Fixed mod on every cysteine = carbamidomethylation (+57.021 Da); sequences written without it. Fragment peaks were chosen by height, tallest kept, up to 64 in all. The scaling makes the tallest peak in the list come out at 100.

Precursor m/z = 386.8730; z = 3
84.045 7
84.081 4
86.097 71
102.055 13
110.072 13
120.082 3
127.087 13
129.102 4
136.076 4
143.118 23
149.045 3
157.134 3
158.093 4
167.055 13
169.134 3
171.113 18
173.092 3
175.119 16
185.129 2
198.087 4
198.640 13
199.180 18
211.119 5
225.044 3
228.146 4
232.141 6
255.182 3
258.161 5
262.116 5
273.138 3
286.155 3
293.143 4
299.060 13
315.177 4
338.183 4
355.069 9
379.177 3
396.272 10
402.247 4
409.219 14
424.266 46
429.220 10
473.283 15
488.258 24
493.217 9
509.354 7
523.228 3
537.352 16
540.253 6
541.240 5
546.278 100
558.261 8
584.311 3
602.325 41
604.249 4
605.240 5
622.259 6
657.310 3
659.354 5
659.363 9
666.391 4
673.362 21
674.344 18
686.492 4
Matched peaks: 84.045 imm(E-H2O), 86.097 imm(L/I), 102.055 imm(E), 158.093 y1-NH3, 175.119 y1, 211.119 b2-NH3, 228.146 b2, 232.141 y2, 315.177 y3-CH4SO, 379.177 y3, 396.272 a4, 424.266 b4, 429.220 y4-CH4SO, 493.217 y4, 509.354 a5, 537.352 b5, 558.261 y5-CH4SO, 604.249 y5-H2O, 605.240 y5-NH3, 622.259 y5, 666.391 b6
First choice: ARPVLENM[+15.9949]GR
Confidence in the match: almost certain, 99%
Lower-ranked matches: none close
Modified residues: oxidation on M8; Formula: C47H83N17O15S; Theoretical neutral mass: 1157.5975 Da; Backbone bonds with an ion: 7 of 9; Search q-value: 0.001; Source protein: 3-hydroxyisobutyrate dehydrogenase (mmsB, P28811); Residues: 147-156; Protein's organism: Pseudomonas aeruginosa; Observed mass: 1157.597 Da

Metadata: The sample is from Pseudomonas aeruginosa BWHPSA046. Proteins were subjected to digestion with trypsin. Data acquired on Q Exactive Plus. Where isotope peaks gave a fragment's charge, it was converted to its singly charged m/z.